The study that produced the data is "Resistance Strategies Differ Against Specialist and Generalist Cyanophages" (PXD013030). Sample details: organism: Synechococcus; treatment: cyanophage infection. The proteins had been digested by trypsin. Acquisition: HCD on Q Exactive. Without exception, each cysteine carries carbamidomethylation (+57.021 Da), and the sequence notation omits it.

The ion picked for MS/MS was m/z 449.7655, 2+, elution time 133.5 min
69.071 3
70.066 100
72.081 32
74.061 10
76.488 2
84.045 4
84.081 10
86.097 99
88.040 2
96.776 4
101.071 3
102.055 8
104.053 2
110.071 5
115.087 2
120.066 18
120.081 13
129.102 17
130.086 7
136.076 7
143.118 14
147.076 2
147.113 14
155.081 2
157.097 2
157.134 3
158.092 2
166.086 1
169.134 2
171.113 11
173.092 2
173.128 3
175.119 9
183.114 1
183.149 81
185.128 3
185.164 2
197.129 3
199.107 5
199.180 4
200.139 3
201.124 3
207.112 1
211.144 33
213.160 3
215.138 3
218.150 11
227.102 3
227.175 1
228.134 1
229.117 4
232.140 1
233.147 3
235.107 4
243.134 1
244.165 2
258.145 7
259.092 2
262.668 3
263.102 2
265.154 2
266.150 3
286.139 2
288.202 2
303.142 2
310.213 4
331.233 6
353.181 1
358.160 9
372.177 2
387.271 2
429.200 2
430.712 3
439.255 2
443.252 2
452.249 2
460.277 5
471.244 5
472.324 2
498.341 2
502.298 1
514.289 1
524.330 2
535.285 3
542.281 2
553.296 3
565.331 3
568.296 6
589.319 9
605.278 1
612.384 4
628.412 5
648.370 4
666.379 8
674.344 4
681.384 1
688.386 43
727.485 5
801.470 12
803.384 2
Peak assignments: Imm-P (70.066), Imm-V (72.081), Imm-E-18 (84.045), Imm-K-17 (84.081), Imm-L/I (86.097), Imm-E (102.055), y(1)-18 (129.102), y(1)-17 (130.086), y(1) (147.113), IA-28 internal (157.134), a(2) (183.149), IA internal (185.128), IV-28 internal (185.164), y(2)-18 (200.139), y(2)-17 (201.124), b(2) (211.144), IV internal (213.160), EI-28 internal (215.138), y(2) (218.150), VE internal (229.117), EI internal (243.134), EE internal (259.092), b(3) (310.213), y(3) (331.233), VEE internal (358.160), EEI internal (372.177), b(4) (439.255), y(4)-17 (443.252), y(4) (460.277), IVEE internal (471.244), b(5) (568.296), y(5) (589.319), b(6) (681.384), y(6) (688.386), y(7) (801.470)
Possible peptides:
1) PIVEEIAK, almost certain
Precursor mass error: -0.8 ppm
Backbone bonds with an ion: 7 of 7
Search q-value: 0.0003
Residues whose order the peaks leave open: none